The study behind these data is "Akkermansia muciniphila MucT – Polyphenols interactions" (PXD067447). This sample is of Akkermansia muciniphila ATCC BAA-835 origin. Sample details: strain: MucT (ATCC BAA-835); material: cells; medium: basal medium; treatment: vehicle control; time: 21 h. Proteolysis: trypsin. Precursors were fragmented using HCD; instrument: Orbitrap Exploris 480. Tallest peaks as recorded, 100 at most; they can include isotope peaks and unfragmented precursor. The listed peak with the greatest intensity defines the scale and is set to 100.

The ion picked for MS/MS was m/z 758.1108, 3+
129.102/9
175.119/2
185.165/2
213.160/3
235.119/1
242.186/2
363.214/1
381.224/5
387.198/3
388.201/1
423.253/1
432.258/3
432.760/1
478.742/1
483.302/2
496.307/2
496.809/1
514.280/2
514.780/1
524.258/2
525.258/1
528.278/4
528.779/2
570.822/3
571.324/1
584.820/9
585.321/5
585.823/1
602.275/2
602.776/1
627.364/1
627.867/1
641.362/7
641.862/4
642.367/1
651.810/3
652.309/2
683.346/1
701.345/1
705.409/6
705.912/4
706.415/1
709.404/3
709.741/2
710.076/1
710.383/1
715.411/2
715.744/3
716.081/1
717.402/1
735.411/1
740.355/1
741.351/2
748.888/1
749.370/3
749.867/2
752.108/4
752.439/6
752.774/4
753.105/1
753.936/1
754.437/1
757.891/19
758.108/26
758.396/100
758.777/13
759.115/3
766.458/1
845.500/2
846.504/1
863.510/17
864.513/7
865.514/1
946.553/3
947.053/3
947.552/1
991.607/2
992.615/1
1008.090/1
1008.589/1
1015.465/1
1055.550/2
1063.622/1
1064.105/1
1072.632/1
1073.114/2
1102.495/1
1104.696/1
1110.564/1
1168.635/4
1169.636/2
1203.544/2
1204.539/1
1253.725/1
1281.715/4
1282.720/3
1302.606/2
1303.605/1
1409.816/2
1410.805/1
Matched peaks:
381.224,y3 +PHK
766.458,y7
863.510,y8 +P
432.258,y8++
991.607,y9 +K
496.307,y9++
1104.696,y10 +I
1008.090,y18++
715.411,y19+++ +E
478.742,b8++
1055.550,b9 +V
528.278,b9++
1168.635,b10 +I
584.820,b10++
1281.715,b11 +I
641.362,b11++
1409.816,b12 +K
705.409,b12++
753.936,b13++ +P
946.553,b17++
129.102,y1-H2O
363.214,y3-H2O
845.500,y8-H2O
423.253,y8-H2O++
1064.105,y19-NH3++
235.119,b4-NH3++
1253.725,a11
752.108,prec-H2O+++
752.439,prec-NH3+++
758.108,prec+++
185.165,internal VI-CO
213.160,internal VI
242.186,internal IK
432.760,y8++ isotope
496.809,y9++ isotope
528.779,b9++ isotope
585.321,b10++ isotope
585.823,b10++ 2nd isotope
641.862,b11++ isotope
642.367,b11++ 2nd isotope
705.912,b12++ isotope
706.415,b12++ 2nd isotope
715.744,y19+++ isotope
716.081,y19+++ 2nd isotope
752.774,prec-NH3+++ isotope
753.105,prec-NH3+++ 2nd isotope
754.437,b13++ isotope
846.504,y8-H2O isotope
864.513,y8 isotope
865.514,y8 2nd isotope
947.053,b17++ isotope
947.552,b17++ 2nd isotope
992.615,y9 isotope
1008.589,y18++ isotope
1169.636,b10 isotope
1282.720,b11 isotope
Rank 1: KEDIERGQVIIKPGTVKPHK (prob. 99%)
Modifications: none
Formula: C101H174N30O29
Calculated monoisotopic mass: 2271.3063 Da
Precursor mass error: +1.9 ppm
Share of listed intensity explained: 49%
Bond coverage: 9 of 19
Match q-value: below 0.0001
Source protein: Elongation factor Tu (tuf, B2UQY9)
Residues: 284-303
Protein's organism: Akkermansia muciniphila